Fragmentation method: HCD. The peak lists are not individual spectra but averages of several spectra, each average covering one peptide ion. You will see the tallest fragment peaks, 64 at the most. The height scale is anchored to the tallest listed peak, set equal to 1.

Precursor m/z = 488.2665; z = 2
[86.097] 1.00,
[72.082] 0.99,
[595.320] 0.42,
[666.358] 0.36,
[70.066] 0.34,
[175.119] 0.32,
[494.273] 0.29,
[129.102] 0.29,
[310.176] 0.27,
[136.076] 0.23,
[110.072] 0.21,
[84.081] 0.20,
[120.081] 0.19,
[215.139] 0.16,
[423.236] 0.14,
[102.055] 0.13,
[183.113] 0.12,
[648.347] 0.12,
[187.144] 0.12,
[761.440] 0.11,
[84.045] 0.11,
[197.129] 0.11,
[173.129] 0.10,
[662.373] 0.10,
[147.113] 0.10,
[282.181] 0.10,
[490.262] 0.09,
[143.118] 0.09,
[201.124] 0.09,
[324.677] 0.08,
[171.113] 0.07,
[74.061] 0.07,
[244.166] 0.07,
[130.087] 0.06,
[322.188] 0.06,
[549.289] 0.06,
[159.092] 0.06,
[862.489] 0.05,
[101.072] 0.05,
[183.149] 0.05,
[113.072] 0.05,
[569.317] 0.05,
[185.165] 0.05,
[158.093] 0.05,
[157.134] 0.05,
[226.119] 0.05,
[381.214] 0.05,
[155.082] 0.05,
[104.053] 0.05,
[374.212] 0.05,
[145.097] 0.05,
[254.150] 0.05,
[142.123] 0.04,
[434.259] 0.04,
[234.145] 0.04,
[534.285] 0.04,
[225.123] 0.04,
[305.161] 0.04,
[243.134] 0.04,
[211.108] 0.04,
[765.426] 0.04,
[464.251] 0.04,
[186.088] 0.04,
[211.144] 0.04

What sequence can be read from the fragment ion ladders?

In neutral form, the 2+ precursor at m/z 488.2665 has a mass of 974.518 Da.

y series, C-terminal end first, starting from the mass of water plus a proton (19.018):
y1 175.119: +156.101 = R
y2 322.188: +147.069 = F
y3 423.236: +101.048 = T
y4 494.273: +71.037 = A
y5 595.320: +101.047 = T
y6 666.358: +71.038 = A
y7 765.426: +99.068 = V
Delta (MH+ - last y): 210.10 = a gap of unknown composition

b ladder (N-terminus first), start = proton (1.007):
b? 211.108: +210.101 = a gap of unknown composition
b? 310.176: +99.068 = V
b? 381.214: +71.038 = A

That gives <210.101>VATATFR; these steps do not settle the rest.

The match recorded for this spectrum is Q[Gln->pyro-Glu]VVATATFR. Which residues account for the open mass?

Gap 210.101 -> Q[Gln->pyro-Glu]V (210.100)
Whole peptide: calculated 974.519 Da, measured 974.518.

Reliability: high, 99%
Ion assignments:
Imm-V	72.082
y5	595.320
y6	666.358
y1	175.119
y4	494.273
b3	310.176
Imm-F	120.081
y3	423.236
a2	183.113
y6-H2O	648.347
a1	84.045
a3	282.181
int VA-CO	143.118
y6-H2O^2+	324.677
int VA	171.113
Imm-T	74.061
y2	322.188
y1-NH3	158.093
b4	381.214
y7-H2O^2+	374.212
y2-NH3	305.161
b2	211.108
y7	765.426
b5-H2O	464.251